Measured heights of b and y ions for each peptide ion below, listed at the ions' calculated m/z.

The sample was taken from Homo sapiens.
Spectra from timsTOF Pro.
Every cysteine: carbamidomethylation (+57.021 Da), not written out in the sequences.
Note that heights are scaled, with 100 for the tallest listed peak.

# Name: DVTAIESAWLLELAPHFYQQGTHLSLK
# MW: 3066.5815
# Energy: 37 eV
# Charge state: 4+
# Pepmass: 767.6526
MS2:
215.103,47 <b2+>
316.150,43 <b3+>
387.187,40 <b4+>
460.313,42 <y4+>
597.372,11 <y5+>
629.314,29 <b6+>
716.346,27 <b7+>
729.878,44 <y12++>
755.441,13 <y7+>
778.404,100 <y13++>
787.383,43 <b8+>
813.923,49 <y14++>
870.465,46 <y15++>
883.500,20 <y8+>
934.986,90 <y16++>
991.528,26 <y17++>
1048.070,67 <y18++>
1086.547,43 <b10+>
1141.110,29 <y19++>
1174.621,25 <y10+>
END

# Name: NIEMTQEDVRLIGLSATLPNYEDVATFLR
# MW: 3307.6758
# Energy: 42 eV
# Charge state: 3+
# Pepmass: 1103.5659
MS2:
607.356,54 <y5+>
662.830,74 <y11++>
665.327,38 <b11++>
706.425,36 <y6+>
717.324,38 <b6+>
806.922,38 <b14++>
821.452,35 <y7+>
846.366,29 <b7+>
848.931,100 <y15++>
936.480,98 <b17++>
950.494,26 <y8+>
961.393,21 <b8+>
1098.570,62 <b20++>
1180.102,16 <b21++>
1324.653,51 <y11+>
END

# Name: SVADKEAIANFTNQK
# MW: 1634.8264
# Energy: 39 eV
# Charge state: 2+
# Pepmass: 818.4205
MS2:
630.309,46 <b6+>
751.373,84 <y6+>
814.430,67 <b8+>
822.410,86 <y7+>
885.468,79 <b9+>
935.495,65 <y8+>
1006.532,100 <y9+>
1135.574,53 <y10+>
END

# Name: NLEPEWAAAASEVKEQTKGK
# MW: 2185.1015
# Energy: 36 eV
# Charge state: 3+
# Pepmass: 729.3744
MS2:
228.134,84 <b2+>
332.229,50 <y3+>
357.177,26 <b3+>
459.274,94 <y8++>
602.830,100 <y11++>
638.349,66 <y12++>
690.378,41 <y6+>
709.386,75 <y14++>
802.426,66 <y15++>
818.473,39 <y7+>
866.947,70 <y16++>
915.473,73 <y17++>
917.541,48 <y8+>
982.463,22 <b9+>
1046.584,15 <y9+>
1133.616,58 <y10+>
END

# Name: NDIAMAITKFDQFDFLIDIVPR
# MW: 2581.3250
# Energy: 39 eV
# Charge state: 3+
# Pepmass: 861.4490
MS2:
343.161,65 <b3+>
371.240,56 <y3+>
414.198,69 <b4+>
599.351,100 <y5+>
616.276,62 <b6+>
712.435,85 <y6+>
729.360,65 <b7+>
825.519,72 <y7+>
830.408,51 <b8+>
876.970,54 <y14++>
927.493,74 <y15++>
958.503,52 <b9+>
972.588,63 <y8+>
984.035,28 <y16++>
1019.554,68 <y17++>
1085.074,57 <y18++>
1087.615,59 <y9+>
1120.593,71 <y19++>
1177.135,57 <y20++>
1348.657,37 <b12+>
END

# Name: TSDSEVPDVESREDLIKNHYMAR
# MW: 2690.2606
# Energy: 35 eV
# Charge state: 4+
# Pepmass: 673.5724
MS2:
339.163,100 <y5++>
396.185,71 <y6++>
460.232,83 <y7++>
540.260,74 <y4+>
677.319,66 <y5+>
791.362,47 <y6+>
816.917,77 <y13++>
988.486,70 <y16++>
1037.013,82 <y17++>
END

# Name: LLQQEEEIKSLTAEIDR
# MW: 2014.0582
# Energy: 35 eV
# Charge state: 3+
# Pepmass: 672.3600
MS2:
355.234,20 <b3+>
403.230,23 <y3+>
516.788,42 <y9++>
532.273,38 <y4+>
603.310,56 <y5+>
637.851,57 <y11++>
702.372,54 <y12++>
704.357,40 <y6+>
766.894,45 <y13++>
817.441,5 <y7+>
830.923,64 <y14++>
863.467,43 <b15++>
870.420,27 <b7+>
894.952,53 <y15++>
904.473,29 <y8+>
951.494,100 <y16++>
1032.568,12 <y9+>
1274.695,39 <y11+>
END

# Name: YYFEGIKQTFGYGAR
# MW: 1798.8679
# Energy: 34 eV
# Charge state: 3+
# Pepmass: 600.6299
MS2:
466.241,33 <y4+>
474.202,32 <b3+>
514.270,91 <y9++>
523.262,94 <y5+>
670.331,100 <y6+>
737.378,70 <y13++>
771.378,39 <y7+>
899.437,37 <y8+>
901.445,27 <b7+>
END

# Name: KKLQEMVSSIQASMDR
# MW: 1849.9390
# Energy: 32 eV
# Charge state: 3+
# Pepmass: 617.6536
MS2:
508.218,68 <y4+>
516.281,73 <b9++>
572.823,100 <b10++>
579.255,41 <y5+>
627.382,68 <b5+>
707.314,60 <y6+>
758.423,48 <b6+>
781.407,46 <b14++>
820.398,43 <y7+>
857.491,40 <b7+>
907.430,59 <y8+>
994.462,39 <y9+>
1031.555,46 <b9+>
1144.639,22 <b10+>
END